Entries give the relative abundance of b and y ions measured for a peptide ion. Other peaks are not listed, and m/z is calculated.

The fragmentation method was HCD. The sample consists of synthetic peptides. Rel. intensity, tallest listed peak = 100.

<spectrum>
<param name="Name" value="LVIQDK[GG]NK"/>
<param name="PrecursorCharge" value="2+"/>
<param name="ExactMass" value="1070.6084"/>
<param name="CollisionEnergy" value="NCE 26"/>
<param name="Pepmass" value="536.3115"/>
<mz_values>147.113 213.160 261.156 326.244 430.235 479.769 503.294 618.321 746.379 859.463 958.532</mz_values>
<intensity_values>4 51 3 7 48 7 6 27 44 100 10</intensity_values>
<label>"y1" "b2" "y2" "b3" "y6++" "y7++" "y3" "y4" "y5" "y6" "y7"</label>
</spectrum>

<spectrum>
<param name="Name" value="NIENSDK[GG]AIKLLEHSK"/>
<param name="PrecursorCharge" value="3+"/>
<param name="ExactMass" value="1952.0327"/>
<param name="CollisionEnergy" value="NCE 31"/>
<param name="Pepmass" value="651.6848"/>
<mz_values>147.113 228.134 234.145 357.177 371.204 427.758 471.220 500.246 613.330 640.888 698.401 726.414 727.404 741.917 798.939 860.455 863.460 920.002 967.594</mz_values>
<intensity_values>5 19 3 4 4 2 3 2 5 7 5 6 2 11 27 2 100 3 3</intensity_values>
<label>"y1" "b2" "y2" "b3" "y3" "y7++" "b4" "y4" "y5" "y10++" "y11++" "y6" "b12++" "y12++" "y13++" "b14++" "y14++" "y15++" "y8"</label>
</spectrum>

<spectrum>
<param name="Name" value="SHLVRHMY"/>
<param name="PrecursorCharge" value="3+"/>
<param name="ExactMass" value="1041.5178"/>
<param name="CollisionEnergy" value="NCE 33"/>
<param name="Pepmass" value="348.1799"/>
<mz_values>182.081 225.098 297.180 313.122 338.182 365.709 409.721 431.229 437.251 450.181 478.250 593.352 606.282 705.350 730.411 818.434</mz_values>
<intensity_values>39 100 15 4 33 15 3 1 9 4 2 40 7 15 8 9</intensity_values>
<label>"y1" "b2" "b5++" "y2" "b3" "b6++" "y6++" "b7++" "b4" "y3" "y7++" "b5" "y4" "y5" "b6" "y6"</label>
</spectrum>

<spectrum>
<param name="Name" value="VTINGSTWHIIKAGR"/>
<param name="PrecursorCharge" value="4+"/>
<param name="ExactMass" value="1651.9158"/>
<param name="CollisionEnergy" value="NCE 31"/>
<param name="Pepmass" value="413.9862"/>
<mz_values>175.119 201.123 216.140 232.140 265.505 303.178 329.224 361.214 397.753 431.272 447.246 485.272 490.793 541.317 544.357 584.833 613.344 657.441 670.365 726.907 794.500 980.579 1081.626</mz_values>
<intensity_values>20 31 5 10 1 23 2 2 39 31 2 3 28 21 52 16 57 46 100 1 36 8 3</intensity_values>
<label>"y1" "b2" "y4++" "y2" "y7+++" "y3" "y6++" "y9+++" "y7++" "y4" "y12+++" "b5" "y8++" "y9++" "y5" "y10++" "y11++" "y6" "y12++" "y13++" "y7" "y8" "y9"</label>
</spectrum>

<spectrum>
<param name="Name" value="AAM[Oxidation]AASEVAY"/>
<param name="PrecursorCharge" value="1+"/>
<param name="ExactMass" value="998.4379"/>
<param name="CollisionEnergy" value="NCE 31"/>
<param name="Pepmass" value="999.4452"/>
<mz_values>290.117 361.154 432.191 519.223 648.266 747.334</mz_values>
<intensity_values>94 100 89 23 32 19</intensity_values>
<label>"b3" "b4" "b5" "b6" "b7" "b8"</label>
</spectrum>

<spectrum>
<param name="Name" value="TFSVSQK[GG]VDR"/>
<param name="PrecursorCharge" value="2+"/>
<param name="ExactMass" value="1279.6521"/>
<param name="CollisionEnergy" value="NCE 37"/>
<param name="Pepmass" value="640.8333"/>
<mz_values>175.119 249.123 290.146 336.155 389.214 423.725 473.259 522.256 631.352 759.411 846.443 945.511 1032.543</mz_values>
<intensity_values>30 30 8 11 12 3 1 1 16 16 96 29 100</intensity_values>
<label>"y1" "b2" "y2" "b3" "y3" "y6++" "y7++" "b5" "y4" "y5" "y6" "y7" "y8"</label>
</spectrum>

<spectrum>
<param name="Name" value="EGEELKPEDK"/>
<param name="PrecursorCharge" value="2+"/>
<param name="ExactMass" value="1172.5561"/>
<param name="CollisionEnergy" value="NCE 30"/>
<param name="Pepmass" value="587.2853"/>
<mz_values>147.113 187.071 262.140 316.114 365.211 391.182 429.732 445.157 488.235 494.253 522.764 558.241 616.330 686.336 729.414 783.388 858.457 912.431 987.499 1027.458 1044.521</mz_values>
<intensity_values>23 11 55 13 3 4 6 11 100 10 39 10 40 4 30 1 21 14 6 12 5</intensity_values>
<label>"y1" "b2" "y2" "b3" "y6++" "y3" "y7++" "b4" "y4" "y8++" "y9++" "b5" "y5" "b6" "y6" "b7" "y7" "b8" "y8" "b9" "y9"</label>
</spectrum>

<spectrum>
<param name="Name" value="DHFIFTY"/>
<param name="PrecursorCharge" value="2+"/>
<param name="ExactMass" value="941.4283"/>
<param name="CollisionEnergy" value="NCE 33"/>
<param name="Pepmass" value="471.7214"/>
<mz_values>182.081 253.093 283.129 381.184 400.162 513.246 660.314 761.362</mz_values>
<intensity_values>60 56 18 1 100 43 13 2</intensity_values>
<label>"y1" "b2" "y2" "b6++" "b3" "b4" "b5" "b6"</label>
</spectrum>